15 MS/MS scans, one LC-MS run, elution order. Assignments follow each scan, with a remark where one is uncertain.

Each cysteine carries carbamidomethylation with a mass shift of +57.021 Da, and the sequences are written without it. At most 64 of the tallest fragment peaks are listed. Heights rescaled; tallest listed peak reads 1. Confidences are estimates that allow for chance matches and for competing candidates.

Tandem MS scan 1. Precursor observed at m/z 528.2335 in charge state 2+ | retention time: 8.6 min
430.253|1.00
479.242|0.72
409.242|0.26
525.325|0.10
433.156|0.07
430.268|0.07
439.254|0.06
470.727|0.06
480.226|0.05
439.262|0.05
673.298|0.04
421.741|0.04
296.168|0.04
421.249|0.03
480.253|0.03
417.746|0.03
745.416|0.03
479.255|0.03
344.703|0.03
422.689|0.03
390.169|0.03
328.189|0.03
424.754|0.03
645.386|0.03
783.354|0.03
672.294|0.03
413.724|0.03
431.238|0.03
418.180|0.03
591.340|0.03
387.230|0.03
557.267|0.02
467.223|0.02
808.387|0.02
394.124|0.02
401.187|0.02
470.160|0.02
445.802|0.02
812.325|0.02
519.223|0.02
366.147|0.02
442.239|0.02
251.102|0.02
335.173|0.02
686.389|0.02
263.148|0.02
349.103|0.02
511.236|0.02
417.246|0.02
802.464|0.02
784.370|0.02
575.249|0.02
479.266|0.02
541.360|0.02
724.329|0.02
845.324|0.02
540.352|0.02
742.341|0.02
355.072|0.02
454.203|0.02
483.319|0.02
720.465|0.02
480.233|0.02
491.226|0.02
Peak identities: no assignments
Suggested sequence: no peptide assigned

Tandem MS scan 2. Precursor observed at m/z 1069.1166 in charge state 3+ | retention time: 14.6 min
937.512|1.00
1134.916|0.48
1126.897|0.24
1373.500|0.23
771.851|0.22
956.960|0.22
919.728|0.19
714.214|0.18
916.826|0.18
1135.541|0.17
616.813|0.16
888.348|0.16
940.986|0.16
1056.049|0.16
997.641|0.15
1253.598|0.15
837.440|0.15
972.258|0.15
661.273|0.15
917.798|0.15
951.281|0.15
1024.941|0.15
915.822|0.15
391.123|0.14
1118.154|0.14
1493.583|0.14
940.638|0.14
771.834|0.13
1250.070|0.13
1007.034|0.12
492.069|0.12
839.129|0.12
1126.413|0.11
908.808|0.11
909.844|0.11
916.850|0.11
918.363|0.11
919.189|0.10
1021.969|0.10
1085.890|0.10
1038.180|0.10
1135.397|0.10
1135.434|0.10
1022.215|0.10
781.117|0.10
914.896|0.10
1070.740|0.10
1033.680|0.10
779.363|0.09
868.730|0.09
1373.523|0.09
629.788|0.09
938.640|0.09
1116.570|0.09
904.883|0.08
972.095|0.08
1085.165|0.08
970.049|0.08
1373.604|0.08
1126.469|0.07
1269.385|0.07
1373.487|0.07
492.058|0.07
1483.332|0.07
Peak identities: no assignments
Suggested sequence: unassigned

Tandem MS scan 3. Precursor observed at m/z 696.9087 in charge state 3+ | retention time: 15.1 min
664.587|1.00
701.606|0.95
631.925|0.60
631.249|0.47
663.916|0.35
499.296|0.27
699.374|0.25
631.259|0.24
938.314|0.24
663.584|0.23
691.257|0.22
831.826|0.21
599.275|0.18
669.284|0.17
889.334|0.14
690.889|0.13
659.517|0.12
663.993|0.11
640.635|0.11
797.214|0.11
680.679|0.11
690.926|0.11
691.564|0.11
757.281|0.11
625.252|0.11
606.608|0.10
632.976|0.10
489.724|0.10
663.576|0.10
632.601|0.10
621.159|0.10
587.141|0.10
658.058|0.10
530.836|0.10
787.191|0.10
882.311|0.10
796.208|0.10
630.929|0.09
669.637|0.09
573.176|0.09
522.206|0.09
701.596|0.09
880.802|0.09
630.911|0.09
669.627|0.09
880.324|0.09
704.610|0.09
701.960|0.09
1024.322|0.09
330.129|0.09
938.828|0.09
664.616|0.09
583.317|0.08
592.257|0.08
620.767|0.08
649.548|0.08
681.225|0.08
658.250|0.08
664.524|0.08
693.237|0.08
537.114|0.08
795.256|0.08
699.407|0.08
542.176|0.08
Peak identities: y_5-NH3 = 693.237, y_13(2+) = 831.826
Suggested sequence: S(ph)VCDT(ph)DIDELACNCTR
Confidence: very low, 20%
Competing matches: S(ph)VCDTDIDELACNCT(ph)R - very low, 15%; something unlisted - medium, 65%
These differ only in where the modification sits.

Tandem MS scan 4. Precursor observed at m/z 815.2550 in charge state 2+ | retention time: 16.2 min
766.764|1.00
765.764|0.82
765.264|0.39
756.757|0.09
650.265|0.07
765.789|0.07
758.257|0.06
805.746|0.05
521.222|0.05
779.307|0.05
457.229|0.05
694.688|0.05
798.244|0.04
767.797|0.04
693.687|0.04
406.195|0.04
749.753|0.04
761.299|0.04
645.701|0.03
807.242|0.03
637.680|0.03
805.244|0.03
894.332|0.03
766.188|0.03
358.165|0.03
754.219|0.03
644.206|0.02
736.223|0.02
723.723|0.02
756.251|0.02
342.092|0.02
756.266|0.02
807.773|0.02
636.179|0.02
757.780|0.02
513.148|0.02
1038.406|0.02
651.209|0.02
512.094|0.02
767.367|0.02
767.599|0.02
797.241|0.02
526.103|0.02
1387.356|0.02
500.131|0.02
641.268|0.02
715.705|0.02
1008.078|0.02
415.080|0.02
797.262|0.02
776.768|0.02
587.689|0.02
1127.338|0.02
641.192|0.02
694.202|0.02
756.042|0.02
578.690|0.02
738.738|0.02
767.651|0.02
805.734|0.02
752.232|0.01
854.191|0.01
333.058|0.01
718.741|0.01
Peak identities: no assignments
Suggested sequence: no confident match

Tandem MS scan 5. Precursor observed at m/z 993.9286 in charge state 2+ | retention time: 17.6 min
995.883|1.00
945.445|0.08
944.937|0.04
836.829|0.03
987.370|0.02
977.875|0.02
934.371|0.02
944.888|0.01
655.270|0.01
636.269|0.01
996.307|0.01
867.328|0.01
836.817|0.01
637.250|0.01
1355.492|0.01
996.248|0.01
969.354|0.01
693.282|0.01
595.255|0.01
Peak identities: precursor-H3PO4(2+) = 944.937, y_8 = 945.445
Suggested sequence: S(ph)S(ph)RNGGLPLQEQPMGQK
Confidence: very low, 35%
Competing matches: something unlisted - medium, 65%

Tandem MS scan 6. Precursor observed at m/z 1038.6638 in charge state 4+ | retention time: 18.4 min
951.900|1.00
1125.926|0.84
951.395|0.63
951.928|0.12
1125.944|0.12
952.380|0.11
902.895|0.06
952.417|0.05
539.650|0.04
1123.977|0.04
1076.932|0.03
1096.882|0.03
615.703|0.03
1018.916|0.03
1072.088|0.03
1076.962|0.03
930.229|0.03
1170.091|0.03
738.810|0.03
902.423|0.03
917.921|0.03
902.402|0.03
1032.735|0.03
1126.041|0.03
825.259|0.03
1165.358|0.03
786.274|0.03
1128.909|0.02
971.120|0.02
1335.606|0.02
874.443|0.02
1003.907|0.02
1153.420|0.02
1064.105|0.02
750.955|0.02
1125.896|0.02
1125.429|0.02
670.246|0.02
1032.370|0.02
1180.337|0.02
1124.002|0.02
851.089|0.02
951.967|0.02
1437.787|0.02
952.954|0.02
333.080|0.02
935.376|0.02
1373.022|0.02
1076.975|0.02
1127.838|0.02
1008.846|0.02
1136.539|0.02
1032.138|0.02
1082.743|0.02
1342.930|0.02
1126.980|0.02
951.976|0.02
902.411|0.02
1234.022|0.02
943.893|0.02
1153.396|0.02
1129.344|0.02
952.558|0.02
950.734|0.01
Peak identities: no assignments
Suggested sequence: no confident match

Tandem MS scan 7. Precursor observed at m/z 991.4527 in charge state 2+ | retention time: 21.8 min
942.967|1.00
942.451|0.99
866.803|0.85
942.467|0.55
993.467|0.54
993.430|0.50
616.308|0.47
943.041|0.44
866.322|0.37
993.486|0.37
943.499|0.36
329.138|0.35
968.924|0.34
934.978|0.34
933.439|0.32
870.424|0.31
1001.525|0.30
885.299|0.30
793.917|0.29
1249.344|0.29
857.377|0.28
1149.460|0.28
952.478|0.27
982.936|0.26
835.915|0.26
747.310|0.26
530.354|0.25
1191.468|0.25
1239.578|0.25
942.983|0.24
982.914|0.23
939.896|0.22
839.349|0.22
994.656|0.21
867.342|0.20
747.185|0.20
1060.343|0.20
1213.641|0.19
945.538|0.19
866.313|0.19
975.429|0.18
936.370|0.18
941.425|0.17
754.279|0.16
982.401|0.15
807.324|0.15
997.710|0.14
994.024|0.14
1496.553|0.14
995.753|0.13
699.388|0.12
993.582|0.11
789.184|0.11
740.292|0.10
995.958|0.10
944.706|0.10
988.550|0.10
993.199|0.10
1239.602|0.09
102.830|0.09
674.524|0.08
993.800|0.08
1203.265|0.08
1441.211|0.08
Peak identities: no assignments
Suggested sequence: unknown

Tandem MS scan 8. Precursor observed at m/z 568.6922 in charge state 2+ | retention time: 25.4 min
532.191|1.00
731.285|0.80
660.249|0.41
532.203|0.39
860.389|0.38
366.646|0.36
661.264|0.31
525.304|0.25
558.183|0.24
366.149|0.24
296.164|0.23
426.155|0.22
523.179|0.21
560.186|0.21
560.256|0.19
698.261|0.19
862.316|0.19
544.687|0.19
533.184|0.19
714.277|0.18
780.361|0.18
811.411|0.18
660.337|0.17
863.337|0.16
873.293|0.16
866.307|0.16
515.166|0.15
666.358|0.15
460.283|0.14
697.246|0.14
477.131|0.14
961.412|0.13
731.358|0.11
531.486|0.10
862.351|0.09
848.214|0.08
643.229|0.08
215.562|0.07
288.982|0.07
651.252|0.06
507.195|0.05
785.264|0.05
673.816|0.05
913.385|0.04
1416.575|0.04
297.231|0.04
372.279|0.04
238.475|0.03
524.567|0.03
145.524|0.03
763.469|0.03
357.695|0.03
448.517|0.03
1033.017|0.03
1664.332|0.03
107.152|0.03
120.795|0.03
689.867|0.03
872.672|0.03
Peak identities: no assignments
Suggested sequence: no peptide assigned

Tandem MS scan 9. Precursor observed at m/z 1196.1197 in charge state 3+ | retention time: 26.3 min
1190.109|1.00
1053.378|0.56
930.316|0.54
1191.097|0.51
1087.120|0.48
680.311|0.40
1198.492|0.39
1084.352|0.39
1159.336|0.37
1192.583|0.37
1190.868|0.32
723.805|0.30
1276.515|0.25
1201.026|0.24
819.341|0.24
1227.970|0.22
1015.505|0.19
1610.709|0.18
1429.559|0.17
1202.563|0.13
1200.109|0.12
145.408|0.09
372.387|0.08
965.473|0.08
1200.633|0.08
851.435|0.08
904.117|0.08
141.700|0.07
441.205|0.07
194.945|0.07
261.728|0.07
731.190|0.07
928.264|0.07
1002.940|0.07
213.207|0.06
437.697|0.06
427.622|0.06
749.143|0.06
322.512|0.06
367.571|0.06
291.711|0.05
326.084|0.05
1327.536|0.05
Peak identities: no assignments
Suggested sequence: no reliable match

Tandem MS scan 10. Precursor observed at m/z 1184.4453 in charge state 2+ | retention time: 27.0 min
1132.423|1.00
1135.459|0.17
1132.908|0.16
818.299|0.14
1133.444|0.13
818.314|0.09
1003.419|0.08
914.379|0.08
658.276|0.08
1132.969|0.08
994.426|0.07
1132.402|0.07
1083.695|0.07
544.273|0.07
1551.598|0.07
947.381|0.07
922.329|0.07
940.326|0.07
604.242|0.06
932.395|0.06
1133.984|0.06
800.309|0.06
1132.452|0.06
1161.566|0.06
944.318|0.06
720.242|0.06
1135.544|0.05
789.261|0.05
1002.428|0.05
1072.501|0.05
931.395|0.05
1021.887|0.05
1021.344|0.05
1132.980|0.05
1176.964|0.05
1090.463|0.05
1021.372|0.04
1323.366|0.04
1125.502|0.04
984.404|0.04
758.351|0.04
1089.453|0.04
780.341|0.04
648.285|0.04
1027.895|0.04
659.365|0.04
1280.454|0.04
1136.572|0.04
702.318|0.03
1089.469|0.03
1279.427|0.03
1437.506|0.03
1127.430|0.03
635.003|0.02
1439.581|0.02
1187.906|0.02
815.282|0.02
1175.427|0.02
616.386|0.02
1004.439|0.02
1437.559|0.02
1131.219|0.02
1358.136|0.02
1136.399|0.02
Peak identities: no assignments
Suggested sequence: no peptide assigned

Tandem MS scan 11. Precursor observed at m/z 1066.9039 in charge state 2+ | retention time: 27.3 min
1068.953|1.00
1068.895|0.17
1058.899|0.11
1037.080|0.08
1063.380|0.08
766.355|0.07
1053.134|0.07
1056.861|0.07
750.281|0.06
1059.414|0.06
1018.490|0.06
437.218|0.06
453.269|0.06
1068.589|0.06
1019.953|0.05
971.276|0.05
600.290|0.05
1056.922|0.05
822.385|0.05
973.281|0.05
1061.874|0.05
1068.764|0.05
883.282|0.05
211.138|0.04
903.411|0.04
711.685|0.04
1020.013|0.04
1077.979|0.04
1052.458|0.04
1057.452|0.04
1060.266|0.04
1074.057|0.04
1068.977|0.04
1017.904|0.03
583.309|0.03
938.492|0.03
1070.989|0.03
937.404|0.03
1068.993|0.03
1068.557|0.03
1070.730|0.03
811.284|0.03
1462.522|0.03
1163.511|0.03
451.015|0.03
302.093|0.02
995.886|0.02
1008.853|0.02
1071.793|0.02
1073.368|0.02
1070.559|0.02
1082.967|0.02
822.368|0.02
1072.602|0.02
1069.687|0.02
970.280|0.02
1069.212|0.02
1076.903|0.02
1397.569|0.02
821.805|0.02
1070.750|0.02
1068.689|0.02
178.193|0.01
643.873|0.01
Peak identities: no assignments
Suggested sequence: no peptide assigned

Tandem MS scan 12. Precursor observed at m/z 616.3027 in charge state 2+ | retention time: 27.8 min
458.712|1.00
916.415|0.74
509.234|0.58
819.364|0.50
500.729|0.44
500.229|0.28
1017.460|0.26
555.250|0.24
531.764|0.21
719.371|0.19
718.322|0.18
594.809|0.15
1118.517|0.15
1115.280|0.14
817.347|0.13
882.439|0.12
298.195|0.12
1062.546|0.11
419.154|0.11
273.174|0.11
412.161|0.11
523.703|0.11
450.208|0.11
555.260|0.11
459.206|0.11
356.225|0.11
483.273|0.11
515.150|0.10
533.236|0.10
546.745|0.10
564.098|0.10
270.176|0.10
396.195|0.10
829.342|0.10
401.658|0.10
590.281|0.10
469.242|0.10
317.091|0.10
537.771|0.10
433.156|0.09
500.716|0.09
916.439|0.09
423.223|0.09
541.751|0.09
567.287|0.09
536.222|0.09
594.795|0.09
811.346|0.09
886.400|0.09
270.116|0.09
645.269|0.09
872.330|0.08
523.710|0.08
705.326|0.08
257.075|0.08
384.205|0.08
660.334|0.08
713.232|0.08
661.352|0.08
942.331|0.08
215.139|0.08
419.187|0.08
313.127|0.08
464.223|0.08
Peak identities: no assignments
Suggested sequence: unknown

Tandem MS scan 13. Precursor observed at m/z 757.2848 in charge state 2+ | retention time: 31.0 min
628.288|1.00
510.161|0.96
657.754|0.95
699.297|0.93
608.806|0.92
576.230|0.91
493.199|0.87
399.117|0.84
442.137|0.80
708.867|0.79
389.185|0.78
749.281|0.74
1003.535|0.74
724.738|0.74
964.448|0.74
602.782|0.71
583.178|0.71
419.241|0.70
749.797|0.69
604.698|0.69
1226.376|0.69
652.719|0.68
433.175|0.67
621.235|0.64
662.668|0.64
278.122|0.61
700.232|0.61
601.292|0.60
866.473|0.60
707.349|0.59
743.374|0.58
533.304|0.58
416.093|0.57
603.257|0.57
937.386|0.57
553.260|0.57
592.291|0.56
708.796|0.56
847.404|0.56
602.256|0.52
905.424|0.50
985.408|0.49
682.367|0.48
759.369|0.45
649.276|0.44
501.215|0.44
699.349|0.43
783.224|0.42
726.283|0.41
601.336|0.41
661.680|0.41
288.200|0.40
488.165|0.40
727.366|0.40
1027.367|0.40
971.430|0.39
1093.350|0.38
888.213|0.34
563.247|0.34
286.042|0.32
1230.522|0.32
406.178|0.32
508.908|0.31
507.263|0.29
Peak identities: no assignments
Suggested sequence: no reliable match

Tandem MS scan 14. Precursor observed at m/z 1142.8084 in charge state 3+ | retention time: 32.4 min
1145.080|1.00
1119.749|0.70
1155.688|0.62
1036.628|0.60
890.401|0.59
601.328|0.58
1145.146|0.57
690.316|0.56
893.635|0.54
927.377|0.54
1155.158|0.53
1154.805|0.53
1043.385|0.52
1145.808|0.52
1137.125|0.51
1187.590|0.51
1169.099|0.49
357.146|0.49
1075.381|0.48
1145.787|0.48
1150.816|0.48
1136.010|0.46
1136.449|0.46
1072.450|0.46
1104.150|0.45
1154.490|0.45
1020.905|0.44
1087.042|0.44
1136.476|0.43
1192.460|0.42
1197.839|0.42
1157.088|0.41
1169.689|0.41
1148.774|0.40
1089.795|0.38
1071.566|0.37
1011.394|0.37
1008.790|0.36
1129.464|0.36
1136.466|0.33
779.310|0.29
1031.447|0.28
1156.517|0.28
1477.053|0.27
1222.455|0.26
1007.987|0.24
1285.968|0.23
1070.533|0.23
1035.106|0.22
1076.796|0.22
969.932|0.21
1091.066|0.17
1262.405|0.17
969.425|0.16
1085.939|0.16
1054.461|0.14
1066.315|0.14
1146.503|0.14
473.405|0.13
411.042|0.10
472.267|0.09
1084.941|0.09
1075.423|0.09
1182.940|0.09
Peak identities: no assignments
Suggested sequence: not identified

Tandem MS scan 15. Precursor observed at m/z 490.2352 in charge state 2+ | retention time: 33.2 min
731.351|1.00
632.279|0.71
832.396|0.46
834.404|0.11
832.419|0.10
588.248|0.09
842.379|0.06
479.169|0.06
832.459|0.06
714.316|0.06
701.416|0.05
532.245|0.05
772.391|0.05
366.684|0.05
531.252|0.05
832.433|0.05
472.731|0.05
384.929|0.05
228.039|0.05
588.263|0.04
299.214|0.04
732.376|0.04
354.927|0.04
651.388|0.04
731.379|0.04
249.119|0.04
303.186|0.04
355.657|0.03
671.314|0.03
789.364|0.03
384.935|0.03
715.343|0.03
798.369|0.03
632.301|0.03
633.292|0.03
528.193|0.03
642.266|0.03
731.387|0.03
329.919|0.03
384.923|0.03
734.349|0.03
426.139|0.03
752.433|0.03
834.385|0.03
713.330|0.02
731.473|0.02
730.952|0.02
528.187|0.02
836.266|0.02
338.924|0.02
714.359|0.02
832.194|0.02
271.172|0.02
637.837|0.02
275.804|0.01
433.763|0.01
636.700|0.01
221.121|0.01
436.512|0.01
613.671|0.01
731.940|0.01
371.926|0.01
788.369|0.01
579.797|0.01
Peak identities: no assignments
Suggested sequence: no peptide assigned

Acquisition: The sample analysed here came from Homo sapiens. Conditions of this sample: strain: HEK293T; material: cell lysate; extract: TiO2 phosphopeptide enrichment. The proteins had been digested by trypsin.